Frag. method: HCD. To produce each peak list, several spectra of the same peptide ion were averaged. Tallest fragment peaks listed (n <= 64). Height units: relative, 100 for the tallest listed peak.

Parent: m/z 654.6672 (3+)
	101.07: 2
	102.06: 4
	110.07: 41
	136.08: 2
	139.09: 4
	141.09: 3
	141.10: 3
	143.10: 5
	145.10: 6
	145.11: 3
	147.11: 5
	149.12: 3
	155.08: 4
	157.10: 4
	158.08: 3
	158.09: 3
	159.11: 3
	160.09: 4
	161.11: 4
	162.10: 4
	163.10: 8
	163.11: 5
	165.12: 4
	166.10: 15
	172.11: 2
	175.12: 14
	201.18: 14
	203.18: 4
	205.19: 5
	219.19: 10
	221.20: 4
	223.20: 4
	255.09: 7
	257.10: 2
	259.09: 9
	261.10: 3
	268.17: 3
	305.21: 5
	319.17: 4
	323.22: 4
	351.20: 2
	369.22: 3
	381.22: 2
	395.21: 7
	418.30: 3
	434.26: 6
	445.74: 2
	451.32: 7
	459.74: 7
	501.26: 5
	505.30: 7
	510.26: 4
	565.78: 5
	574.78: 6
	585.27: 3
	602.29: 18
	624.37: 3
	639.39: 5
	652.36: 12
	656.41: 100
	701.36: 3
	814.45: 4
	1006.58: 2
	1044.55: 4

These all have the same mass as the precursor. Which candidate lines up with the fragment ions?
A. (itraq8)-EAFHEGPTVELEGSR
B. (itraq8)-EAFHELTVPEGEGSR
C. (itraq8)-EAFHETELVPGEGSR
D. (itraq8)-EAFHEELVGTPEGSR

Candidate C: (itraq8)-EAFHETELVPGEGSR.

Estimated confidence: confident
What each peak is:
175.12  y(1)+
319.17  y(3)+
160.09  y(3)++
602.29  y(6)+
701.36  y(7)+
814.45  y(8)+
1044.55  y(10)+
434.26  b(1)+
505.30  b(2)+
652.36  b(3)+
395.21  b(4)++
459.74  b(5)++
510.26  b(6)++
574.78  b(7)++
158.09  y(1)-NH3+
585.27  y(6)-NH3+
501.26  b(6)-H2O++
565.78  b(7)-H2O++
624.37  a(3)+
102.06  imm E
110.07  imm H
305.21  tag ion